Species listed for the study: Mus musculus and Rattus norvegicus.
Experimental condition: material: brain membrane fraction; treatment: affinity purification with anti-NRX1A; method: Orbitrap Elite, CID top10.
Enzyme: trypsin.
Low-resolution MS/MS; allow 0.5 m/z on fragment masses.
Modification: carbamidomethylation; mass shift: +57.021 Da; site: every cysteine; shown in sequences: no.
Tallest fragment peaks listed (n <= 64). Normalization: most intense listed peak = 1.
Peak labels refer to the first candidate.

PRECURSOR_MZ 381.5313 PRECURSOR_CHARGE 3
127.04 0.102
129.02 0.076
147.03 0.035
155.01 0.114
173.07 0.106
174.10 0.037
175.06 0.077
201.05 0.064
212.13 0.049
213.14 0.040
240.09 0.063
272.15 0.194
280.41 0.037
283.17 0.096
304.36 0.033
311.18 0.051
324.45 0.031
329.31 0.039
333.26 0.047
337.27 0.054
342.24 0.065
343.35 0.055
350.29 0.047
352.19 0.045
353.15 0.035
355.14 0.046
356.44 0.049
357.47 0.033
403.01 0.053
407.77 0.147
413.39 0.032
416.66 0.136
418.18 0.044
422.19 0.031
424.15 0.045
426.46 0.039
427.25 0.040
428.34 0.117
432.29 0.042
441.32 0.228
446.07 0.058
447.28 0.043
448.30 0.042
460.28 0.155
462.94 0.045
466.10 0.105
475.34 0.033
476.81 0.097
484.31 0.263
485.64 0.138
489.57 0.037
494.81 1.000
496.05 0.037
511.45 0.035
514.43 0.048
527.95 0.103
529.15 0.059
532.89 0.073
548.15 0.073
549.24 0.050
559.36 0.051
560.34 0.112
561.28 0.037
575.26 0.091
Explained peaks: y1 175.06, y2 272.15, y4 460.28, y5 575.26, y7++ 416.66, y8++ 466.10, y9++ 494.81, b2 155.01, b3 212.13, b4 311.18, y7-H2O++ 407.77, a2 127.04, a4 283.17
Top hit: GPGVEKDSTPR
Match probability: 99%
Mods: none
Chemical formula: C47H79N15O18
Matched intensity: 42%
Backbone bonds with an ion: 7 of 10
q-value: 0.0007
From protein: Rab11 family-interacting protein 5 (Rab11fip5, Q6ZQ33)
Protein positions: 946-956
Neutral mass: 1141.572 Da
Residues whose order the peaks leave open: G1-P2, E5-K6, S8-T9